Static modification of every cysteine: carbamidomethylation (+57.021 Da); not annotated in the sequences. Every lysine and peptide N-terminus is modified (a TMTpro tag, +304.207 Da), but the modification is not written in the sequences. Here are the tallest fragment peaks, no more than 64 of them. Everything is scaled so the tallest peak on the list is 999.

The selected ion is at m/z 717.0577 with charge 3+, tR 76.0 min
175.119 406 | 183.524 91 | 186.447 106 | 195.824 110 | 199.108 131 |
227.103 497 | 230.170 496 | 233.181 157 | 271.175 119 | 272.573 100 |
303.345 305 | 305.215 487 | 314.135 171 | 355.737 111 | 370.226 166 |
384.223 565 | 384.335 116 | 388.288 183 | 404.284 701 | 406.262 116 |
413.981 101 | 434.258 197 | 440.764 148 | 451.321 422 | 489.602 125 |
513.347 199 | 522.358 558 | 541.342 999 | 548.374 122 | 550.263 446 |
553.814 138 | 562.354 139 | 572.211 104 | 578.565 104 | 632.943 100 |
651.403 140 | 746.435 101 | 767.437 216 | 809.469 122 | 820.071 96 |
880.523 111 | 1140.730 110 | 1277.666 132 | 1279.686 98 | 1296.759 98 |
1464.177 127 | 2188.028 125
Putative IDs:
* VHPEIPESM(ox)SAEAK - 99%
Molecular formula: C81[13C]14H155N19[15N]4O30S
Calculated monoisotopic mass: 2148.1382 Da
Matched intensity: 54%
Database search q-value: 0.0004
Precursor neutral mass: 2148.151 Da
Residues whose order the peaks leave open: P3-E4, P6-E7, S8-M9, S10-A11
Fragment matches:
- int. PE-CO, 199.11
- int. PE, 227.10
- b2++, 271.18
- whole tag, 305.22
- int. PES, 314.14
- b4++, 384.22
- b1, 404.28
- b5++, 440.76
- y1, 451.32
- a2, 513.35
- y2, 522.36
- b2, 541.34
- b7++, 553.81
- y3, 651.40
- b4, 767.44
- y5, 809.47
- b5, 880.52

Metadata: The sample was prepared from Rattus norvegicus. Sample conditions: material: whole brain. Protease used: trypsin. Note that the data were acquired on Orbitrap Fusion with HCD fragmentation.